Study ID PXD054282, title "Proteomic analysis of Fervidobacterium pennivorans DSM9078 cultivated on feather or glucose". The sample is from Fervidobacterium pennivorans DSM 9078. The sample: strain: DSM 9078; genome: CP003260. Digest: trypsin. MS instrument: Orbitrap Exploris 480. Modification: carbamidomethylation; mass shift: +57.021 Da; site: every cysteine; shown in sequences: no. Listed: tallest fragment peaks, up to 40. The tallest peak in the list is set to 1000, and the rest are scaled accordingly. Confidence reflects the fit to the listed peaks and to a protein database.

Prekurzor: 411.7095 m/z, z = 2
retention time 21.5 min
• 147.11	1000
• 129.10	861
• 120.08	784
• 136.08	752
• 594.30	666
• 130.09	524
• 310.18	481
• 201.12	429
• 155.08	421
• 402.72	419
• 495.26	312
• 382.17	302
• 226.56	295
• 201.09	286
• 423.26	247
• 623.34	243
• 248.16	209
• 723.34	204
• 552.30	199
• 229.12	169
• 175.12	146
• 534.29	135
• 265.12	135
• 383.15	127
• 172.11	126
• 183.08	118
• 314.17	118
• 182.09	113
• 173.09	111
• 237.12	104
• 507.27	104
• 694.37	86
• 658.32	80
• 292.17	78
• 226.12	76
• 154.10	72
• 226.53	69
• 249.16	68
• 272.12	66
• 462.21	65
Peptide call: VESGAFGR
Posterior probability: 99%
Competing matches: none
PTMs: none
Monoisotopic mass: 821.4032 Da
Error: +1.6 ppm
Backbone bonds with an ion: 4 of 7
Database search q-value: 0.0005
Source protein: Dehydrogenase (Ferpe_2053, H9UF06)
Protein's organism: Fervidobacterium pennivorans
Assigned peaks: 175.12 y1+, 507.27 y5+, 594.30 y6+, 723.34 y7+, 229.12 b2+, 201.12 a2+, 120.08 imm F
Looks chimeric with: QAAELYK (2+, m/z 411.72): 147.11 y1+, 310.18 y2+, 423.26 y3+, 552.30 y4+, 623.34 y5+, 694.37 y6+